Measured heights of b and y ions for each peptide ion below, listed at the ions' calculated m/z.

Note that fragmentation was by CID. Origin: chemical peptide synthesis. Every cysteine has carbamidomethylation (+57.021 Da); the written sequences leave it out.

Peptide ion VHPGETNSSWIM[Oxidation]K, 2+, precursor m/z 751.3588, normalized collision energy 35
237.135 / 17% (b2)
294.148 / 1% (y2)
311.153 / 1% (b6++)
334.187 / 1% (b3)
368.175 / 1% (b7++)
384.191 / 1% (y6++)
391.209 / 1% (b4)
407.232 / 1% (y3)
441.213 / 1% (y7++)
455.207 / 1% (b9++)
520.251 / 2% (b5)
548.246 / 1% (b10++)
556.258 / 1% (y9++)
584.769 / 1% (y10++)
593.312 / 2% (y4)
604.788 / 1% (b11++)
621.299 / 2% (b6)
633.295 / 61% (y11++)
678.306 / 3% (b12++)
680.344 / 2% (y5)
701.825 / 8% (y12++)
735.342 / 1% (b7)
767.376 / 1% (y6)
822.374 / 1% (b8)
881.419 / 1% (y7)
909.406 / 1% (b9)
982.466 / 3% (y8)
1095.485 / 2% (b10)
1111.509 / 1% (y9)
1168.530 / 2% (y10)
1208.569 / 4% (b11)
1265.583 / 100% (y11)
1355.605 / 1% (b12)

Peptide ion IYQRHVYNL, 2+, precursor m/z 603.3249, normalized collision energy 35
246.145 / 8% (y2)
277.155 / 2% (b2)
281.161 / 1% (b4++)
323.171 / 3% (y5++)
349.690 / 4% (b5++)
399.224 / 10% (b6++)
401.222 / 2% (y6++)
405.213 / 1% (b3)
409.208 / 11% (y3)
465.251 / 10% (y7++)
480.756 / 31% (b7++)
508.277 / 3% (y4)
537.778 / 100% (b8++)
546.783 / 34% (y8++)
645.336 / 3% (y5)
698.373 / 13% (b5)
797.442 / 40% (b6)
801.437 / 7% (y6)
929.495 / 13% (y7)
960.505 / 17% (b7)
1092.558 / 1% (y8)

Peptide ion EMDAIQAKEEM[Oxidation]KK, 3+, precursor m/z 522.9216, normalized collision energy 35
147.113 / 1% (y1)
211.625 / 2% (y3++)
261.090 / 1% (b2)
275.208 / 1% (y2)
276.147 / 2% (y4++)
340.668 / 1% (y5++)
376.117 / 1% (b3)
404.715 / 8% (y6++)
422.243 / 2% (y3)
440.234 / 27% (y7++)
444.218 / 1% (b8++)
447.154 / 1% (b4)
551.286 / 5% (y4)
560.805 / 62% (y9++)
573.261 / 1% (b10++)
596.324 / 37% (y10++)
646.779 / 1% (b11++)
653.837 / 100% (y11++)
680.328 / 4% (y5)
688.297 / 1% (b6)
710.826 / 7% (b12++)
719.357 / 2% (y12++)
759.334 / 1% (b7)
808.423 / 1% (y6)
879.460 / 1% (y7)
887.429 / 1% (b8)
1007.519 / 1% (y8)
1016.472 / 1% (b9)
1145.514 / 1% (b10)
1292.550 / 1% (b11)

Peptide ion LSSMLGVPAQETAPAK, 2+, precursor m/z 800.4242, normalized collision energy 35
288.155 / 1% (b3)
315.203 / 4% (y3)
386.240 / 1% (y4)
408.217 / 1% (y8++)
419.196 / 2% (b4)
456.743 / 1% (y9++)
487.287 / 2% (y5)
506.277 / 1% (y10++)
532.280 / 4% (b5)
534.788 / 1% (y11++)
589.301 / 2% (b6)
591.330 / 1% (y12++)
616.330 / 1% (y6)
656.850 / 1% (y13++)
688.370 / 25% (b7)
700.366 / 2% (y14++)
744.389 / 2% (y7)
785.423 / 1% (b8)
815.426 / 1% (y8)
856.460 / 1% (b9)
912.479 / 100% (y9)
984.518 / 1% (b10)
1011.547 / 6% (y10)
1068.568 / 28% (y11)
1113.561 / 1% (b11)
1181.652 / 4% (y12)
1214.609 / 2% (b12)
1285.646 / 5% (b13)
1312.693 / 1% (y13)
1382.698 / 1% (b14)
1399.725 / 1% (y14)
1453.736 / 1% (b15)
1486.757 / 1% (y15)

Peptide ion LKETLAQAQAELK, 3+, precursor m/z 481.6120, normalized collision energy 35
147.113 / 4% (y1)
186.118 / 1% (b3++)
195.123 / 1% (y3++)
230.642 / 1% (y4++)
242.186 / 12% (b2)
260.197 / 19% (y2)
293.184 / 4% (b5++)
294.671 / 4% (y5++)
328.703 / 19% (b6++)
330.190 / 24% (y6++)
371.229 / 5% (b3)
389.239 / 10% (y3)
392.732 / 60% (b7++)
394.219 / 48% (y7++)
428.250 / 27% (b8++)
429.738 / 30% (y8++)
460.277 / 43% (y4)
472.277 / 20% (b4)
486.280 / 1% (y9++)
492.280 / 6% (b9++)
527.798 / 9% (b10++)
536.803 / 2% (y10++)
585.361 / 32% (b5)
588.335 / 60% (y5)
592.320 / 20% (b11++)
601.325 / 13% (y11++)
648.862 / 16% (b12++)
656.398 / 49% (b6)
659.372 / 100% (y6)
665.372 / 10% (y12++)
784.456 / 17% (b7)
787.431 / 26% (y7)
855.493 / 5% (b8)
858.468 / 3% (y8)
1183.632 / 1% (b11)

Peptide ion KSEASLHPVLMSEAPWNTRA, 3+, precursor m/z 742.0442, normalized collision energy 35
216.134 / 2% (b2)
231.127 / 1% (y4++)
246.156 / 4% (y2)
252.127 / 1% (b5++)
324.167 / 2% (y5++)
345.177 / 2% (b3)
347.204 / 8% (y3)
372.693 / 41% (y6++)
377.198 / 7% (b7++)
408.212 / 9% (y7++)
416.214 / 3% (b4)
425.725 / 7% (b8++)
461.247 / 53% (y4)
475.259 / 63% (b9++)
503.246 / 3% (b5)
516.249 / 4% (y9++)
531.801 / 50% (b10++)
597.321 / 46% (b11++)
616.330 / 13% (b6)
638.311 / 13% (y11++)
640.837 / 44% (b12++)
647.326 / 27% (y5)
687.845 / 10% (y12++)
705.358 / 100% (b13++)
736.372 / 4% (y13++)
744.379 / 5% (y6)
753.389 / 56% (b7)
789.403 / 13% (b15++)
815.416 / 77% (y7)
850.442 / 2% (b8)
861.443 / 2% (y15++)
882.443 / 12% (b16++)
904.959 / 5% (y16++)
939.464 / 12% (b17++)
940.478 / 12% (y17++)
944.458 / 29% (y8)
949.510 / 12% (b9)
989.988 / 3% (b18++)
1004.999 / 9% (y18++)
1031.490 / 60% (y9)
1062.594 / 9% (b10)
1068.039 / 6% (b19++)
1162.531 / 27% (y10)
1193.635 / 7% (b11)
1275.615 / 22% (y11)
1280.667 / 1% (b12)
1374.683 / 1% (y12)
1409.709 / 2% (b13)
1471.736 / 5% (y13)
1480.746 / 9% (b14)